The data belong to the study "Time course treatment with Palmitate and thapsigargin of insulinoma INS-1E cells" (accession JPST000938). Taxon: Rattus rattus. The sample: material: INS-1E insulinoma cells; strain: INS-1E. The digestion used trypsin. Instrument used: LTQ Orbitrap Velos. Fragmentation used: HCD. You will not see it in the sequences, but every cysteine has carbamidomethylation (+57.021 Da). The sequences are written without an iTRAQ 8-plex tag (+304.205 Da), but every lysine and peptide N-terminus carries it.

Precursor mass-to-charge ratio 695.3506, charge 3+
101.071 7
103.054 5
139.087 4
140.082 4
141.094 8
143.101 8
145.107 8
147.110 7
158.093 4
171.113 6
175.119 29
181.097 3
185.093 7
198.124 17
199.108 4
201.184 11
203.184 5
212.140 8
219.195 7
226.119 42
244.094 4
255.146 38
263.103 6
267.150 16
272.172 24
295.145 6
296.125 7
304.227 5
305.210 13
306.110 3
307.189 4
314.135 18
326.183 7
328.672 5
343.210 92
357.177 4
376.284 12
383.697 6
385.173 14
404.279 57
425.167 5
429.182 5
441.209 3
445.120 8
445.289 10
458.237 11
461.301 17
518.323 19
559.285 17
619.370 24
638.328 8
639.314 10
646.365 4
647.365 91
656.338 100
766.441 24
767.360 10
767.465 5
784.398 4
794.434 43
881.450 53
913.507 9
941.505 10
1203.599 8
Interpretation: VGGEFFFDPQPTDAPR
Assignment confidence: very high
Also possible: n/a
PTMs: only the fixed ones
Molecular formula: C89[13C]7H138N23[15N]O28
Mass error: -0.9 ppm
Explained intensity: 86%
Cleavages seen: 14 of 15
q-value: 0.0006
Stretches of unproven order: F7-D8
Identified fragments:
| m/z | ion |
|---|---|
| 101.071 | imm. Q |
| 158.093 | y1-NH3 |
| 171.113 | internal PT-CO |
| 175.119 | y1 |
| 181.097 | internal PT-H2O |
| 198.124 | internal PQ-CO |
| 199.108 | internal PT |
| 226.119 | internal PQ |
| 244.094 | internal GGE |
| 255.146 | y2-NH3 |
| 263.103 | internal FD |
| 267.150 | internal FF-CO |
| 272.172 | y2 |
| 295.145 | internal FF |
| 296.125 | internal PTD-H2O |
| 305.210 | tag ion |
| 314.135 | internal PTD |
| 326.183 | y3-NH3 |
| 328.672 | y6++ |
| 343.210 | y3 |
| 376.284 | a1 |
| 383.697 | y7-H2O++ |
| 385.173 | internal PTDA |
| 404.279 | b1 |
| 441.209 | y4-NH3 |
| 458.237 | y4 |
| 461.301 | b2 |
| 518.323 | b3 |
| 559.285 | y5 |
| 619.370 | a4 |
| 638.328 | y6-H2O |
| 639.314 | y6-NH3 |
| 647.365 | b4 |
| 656.338 | y6 |
| 766.441 | a5 |
| 784.398 | y7 |
| 794.434 | b5 |
| 881.450 | y8 |
| 913.507 | a6 |
| 941.505 | b6 |
| 1203.599 | b8 |